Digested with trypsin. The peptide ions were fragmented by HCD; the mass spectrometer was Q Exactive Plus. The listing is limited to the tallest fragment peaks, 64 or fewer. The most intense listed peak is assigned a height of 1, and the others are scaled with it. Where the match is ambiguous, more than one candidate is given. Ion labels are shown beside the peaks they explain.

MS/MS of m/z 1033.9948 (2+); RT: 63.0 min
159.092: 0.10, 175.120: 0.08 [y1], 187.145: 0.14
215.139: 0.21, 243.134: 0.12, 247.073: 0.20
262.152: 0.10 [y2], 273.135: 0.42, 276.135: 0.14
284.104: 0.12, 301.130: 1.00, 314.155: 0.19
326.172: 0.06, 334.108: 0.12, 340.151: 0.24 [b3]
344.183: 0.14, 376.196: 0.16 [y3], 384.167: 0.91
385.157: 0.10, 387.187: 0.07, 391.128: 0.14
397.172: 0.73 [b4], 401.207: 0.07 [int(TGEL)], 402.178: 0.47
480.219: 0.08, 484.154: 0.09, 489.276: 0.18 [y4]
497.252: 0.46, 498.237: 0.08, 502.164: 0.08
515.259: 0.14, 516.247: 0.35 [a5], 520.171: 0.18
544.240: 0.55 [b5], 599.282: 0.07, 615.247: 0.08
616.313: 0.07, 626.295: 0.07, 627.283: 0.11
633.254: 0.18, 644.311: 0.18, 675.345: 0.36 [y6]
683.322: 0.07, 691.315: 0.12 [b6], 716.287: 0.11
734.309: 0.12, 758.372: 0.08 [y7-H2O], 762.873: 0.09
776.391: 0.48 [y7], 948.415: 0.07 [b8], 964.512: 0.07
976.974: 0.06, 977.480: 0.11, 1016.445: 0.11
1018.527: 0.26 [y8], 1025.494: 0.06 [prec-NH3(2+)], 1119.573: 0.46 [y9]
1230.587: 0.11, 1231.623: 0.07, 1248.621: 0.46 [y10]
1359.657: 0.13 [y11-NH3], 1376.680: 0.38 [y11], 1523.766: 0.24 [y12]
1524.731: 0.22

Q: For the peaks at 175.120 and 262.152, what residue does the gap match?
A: Peak-to-peak difference 87.032; matches serine (S), residue mass 87.032.

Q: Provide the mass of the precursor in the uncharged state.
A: The calculation (m/z − 1.00728) × 2 returns 2065.975 Da.

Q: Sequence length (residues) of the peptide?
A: Number of residues: 17.

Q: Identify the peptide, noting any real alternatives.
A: (-17.03)-QDLGFFQETK(+114.04)TGELNSR - 0.99

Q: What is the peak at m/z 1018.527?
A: m/z 1018.527 corresponds to y8, i.e. the last 8 residues (KTGELNSR), charge 1+.

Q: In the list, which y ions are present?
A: y1, y2, y3, y4, y6, y7, y8, y9, y10, y11 and y12.

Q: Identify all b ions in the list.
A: b3, b4, b5, b6 and b8.